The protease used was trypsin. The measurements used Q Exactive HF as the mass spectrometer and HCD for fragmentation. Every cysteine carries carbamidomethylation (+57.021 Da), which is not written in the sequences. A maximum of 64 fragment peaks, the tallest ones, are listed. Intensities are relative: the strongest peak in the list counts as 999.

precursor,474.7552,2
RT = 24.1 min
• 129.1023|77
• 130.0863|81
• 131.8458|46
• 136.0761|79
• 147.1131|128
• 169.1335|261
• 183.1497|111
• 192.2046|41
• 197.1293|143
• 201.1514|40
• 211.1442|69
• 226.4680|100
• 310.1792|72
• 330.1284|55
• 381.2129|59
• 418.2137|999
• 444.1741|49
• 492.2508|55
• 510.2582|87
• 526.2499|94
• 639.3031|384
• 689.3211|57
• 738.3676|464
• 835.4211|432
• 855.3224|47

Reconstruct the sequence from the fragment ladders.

Since the precursor at m/z 474.7552 has charge 2+, its neutral mass is 947.496 Da.

y ions, from the C-terminus, starting at water plus a proton (19.018):
y1 147.1131: +128.0953 = K
y2 310.1792: +163.0661 = Y
y3 381.2129: +71.0337 = A
y4 510.2582: +129.0453 = E
y5 639.3031: +129.0449 = E
y6 738.3676: +99.0645 = V
y7 835.4211: +97.0535 = P
Between the last y ion and the whole peptide (MH+): 113.08 = L/I

Match: LPVEEAYK, calculated mass 947.496 Da. Note that the steps do not separate L from I.

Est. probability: 99%
Ion assignments: 147.1131 is y(1) | 310.1792 is y(2) | 381.2129 is y(3) | 510.2582 is y(4) | 639.3031 is y(5) | 738.3676 is y(6) | 835.4211 is y(7) | 418.2137 is y(7)(2+) | 211.1442 is b(2) | 129.1023 is y(1)-H2O | 130.0863 is y(1)-NH3 | 492.2508 is y(4)-H2O | 183.1497 is a(2) | 169.1335 is int PV-CO | 197.1293 is int PV | 330.1284 is int EEA | 526.2499 is int PVEEA | 136.0761 is immonium Y